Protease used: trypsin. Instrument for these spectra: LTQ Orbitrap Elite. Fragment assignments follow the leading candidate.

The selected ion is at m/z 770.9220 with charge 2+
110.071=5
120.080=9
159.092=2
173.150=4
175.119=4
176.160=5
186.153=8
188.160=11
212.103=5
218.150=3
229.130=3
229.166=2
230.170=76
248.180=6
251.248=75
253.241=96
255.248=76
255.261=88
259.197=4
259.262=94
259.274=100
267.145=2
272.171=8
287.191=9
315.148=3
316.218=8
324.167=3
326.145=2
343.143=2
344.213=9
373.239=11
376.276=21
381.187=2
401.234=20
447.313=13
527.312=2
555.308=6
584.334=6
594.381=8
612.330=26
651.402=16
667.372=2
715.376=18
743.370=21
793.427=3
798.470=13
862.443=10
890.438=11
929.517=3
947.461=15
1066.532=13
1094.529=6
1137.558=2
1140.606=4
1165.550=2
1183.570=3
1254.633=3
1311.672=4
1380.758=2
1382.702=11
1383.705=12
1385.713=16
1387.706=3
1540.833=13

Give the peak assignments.
376.276 y1; 447.313 y2; 594.381 y3; 651.402 y4; 798.470 y5; 929.517 y6; 1140.606 y9; 287.191 b1; 344.213 b2; 401.234 b3; 555.308 b5; 612.330 b6; 743.370 b7; 890.438 b8; 947.461 b9; 1094.529 b10; 259.197 a1; 316.218 a2; 373.239 a3; 527.312 a5; 584.334 a6; 715.376 a7; 862.443 a8; 1066.532 a10; 1540.833 prec; 212.103 internal GGP; 343.143 internal PGGM; 120.080 imm F; 230.170 intact tag

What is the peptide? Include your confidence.
(tmt)-GGGPGGMFGFAK(tmt)
Match confidence: confident

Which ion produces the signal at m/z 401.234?
The annotation at m/z 401.234 is b3, which stands for the first 3 residues (GGG), charge 1+.

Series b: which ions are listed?
b1, b2, b3, b5, b6, b7, b8, b9 and b10.

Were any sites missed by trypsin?
Zero.